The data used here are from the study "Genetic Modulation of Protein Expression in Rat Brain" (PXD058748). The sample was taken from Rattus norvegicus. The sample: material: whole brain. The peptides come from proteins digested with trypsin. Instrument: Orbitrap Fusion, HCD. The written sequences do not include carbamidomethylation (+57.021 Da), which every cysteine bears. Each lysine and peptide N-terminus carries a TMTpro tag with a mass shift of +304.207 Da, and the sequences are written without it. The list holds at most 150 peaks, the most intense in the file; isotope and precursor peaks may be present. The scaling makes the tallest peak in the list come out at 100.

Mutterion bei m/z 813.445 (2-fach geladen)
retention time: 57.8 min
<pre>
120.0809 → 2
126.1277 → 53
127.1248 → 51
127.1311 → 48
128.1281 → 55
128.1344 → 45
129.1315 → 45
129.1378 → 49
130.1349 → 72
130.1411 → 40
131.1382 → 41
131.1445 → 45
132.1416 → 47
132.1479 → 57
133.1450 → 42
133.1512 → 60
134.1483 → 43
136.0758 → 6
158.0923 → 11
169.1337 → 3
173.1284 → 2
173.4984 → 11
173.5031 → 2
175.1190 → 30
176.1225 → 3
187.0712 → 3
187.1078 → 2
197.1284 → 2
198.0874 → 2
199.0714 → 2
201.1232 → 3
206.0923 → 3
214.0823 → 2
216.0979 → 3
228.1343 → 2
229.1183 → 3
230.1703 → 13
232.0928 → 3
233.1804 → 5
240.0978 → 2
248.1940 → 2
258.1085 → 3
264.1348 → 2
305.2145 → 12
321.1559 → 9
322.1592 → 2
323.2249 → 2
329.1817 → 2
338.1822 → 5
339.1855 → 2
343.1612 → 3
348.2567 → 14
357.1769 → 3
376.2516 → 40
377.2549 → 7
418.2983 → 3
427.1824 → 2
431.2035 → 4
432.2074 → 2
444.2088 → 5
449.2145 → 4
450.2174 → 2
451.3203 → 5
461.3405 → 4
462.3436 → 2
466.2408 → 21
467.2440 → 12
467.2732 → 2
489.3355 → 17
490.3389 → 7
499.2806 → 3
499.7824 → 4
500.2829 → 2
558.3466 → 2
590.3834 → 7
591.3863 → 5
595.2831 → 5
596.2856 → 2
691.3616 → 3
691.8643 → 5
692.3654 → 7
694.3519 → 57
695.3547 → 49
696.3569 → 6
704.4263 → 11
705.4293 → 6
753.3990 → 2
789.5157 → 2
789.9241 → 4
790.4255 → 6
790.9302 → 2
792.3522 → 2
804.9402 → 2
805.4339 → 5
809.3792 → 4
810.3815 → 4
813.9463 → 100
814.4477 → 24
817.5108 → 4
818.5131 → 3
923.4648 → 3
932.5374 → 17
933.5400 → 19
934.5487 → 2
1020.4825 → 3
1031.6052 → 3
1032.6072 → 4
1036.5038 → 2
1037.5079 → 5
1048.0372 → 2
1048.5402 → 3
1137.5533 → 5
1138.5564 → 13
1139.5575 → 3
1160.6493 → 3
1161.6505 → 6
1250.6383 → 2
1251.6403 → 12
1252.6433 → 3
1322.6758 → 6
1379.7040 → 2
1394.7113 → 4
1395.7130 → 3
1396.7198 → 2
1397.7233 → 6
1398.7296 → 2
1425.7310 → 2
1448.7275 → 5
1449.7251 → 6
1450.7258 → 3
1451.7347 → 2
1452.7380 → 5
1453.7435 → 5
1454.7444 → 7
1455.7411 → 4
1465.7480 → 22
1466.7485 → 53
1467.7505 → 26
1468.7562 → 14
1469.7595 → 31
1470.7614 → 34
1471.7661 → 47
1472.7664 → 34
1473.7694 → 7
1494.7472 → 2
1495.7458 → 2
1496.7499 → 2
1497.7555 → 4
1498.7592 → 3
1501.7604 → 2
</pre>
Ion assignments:
175.1190	y1 +R
338.1822	y2 +Y
466.2408	y3 +Q
595.2831	y4 +E
694.3519	y5 +V
809.3792	y6 +D
1036.5038	y8 +NL
1137.5533	y9 +T
1250.6383	y10 +I
376.2516	b1 +A
489.3355	b2 +I
590.3834	b3 +T
704.4263	b4 +N
817.5108	b5 +L
932.5374	b6 +D
1031.6052	b7 +V
1160.6493	b8 +E
158.0923	y1-NH3
321.1559	y2-NH3
449.2145	y3-NH3
792.3522	y6-NH3
348.2567	a1
461.3405	a2
789.5157	a5
329.1817	internal-ITN
343.1612	internal-NLD
357.1769	internal-VEQ
444.2088	internal-TNLD
136.0758	immonium Y
305.2145	tag ion
126.1277	tag reporter
127.1248	tag reporter
127.1311	tag reporter
128.1281	tag reporter
128.1344	tag reporter
129.1315	tag reporter
129.1378	tag reporter
130.1349	tag reporter
130.1411	tag reporter
131.1382	tag reporter
131.1445	tag reporter
132.1416	tag reporter
132.1479	tag reporter
133.1450	tag reporter
133.1512	tag reporter
134.1483	tag reporter
176.1225	y1 13C
322.1592	y2-NH3 13C
339.1855	y2 13C
377.2549	b1 13C
450.2174	y3-NH3 13C
462.3436	a2 13C
467.2440	y3 13C
490.3389	b2 13C
591.3863	b3 13C
596.2856	y4 13C
695.3547	y5 13C
696.3569	y5 13C2
705.4293	b4 13C
810.3815	y6 13C
818.5131	b5 13C
933.5400	b6 13C
934.5487	b6 13C2
1032.6072	b7 13C
Candidate: AITNLDVEQYR - 0.99
Species: Rattus norvegicus; Neutral mass: 1624.875 Da; Residues whose order the peaks leave open: none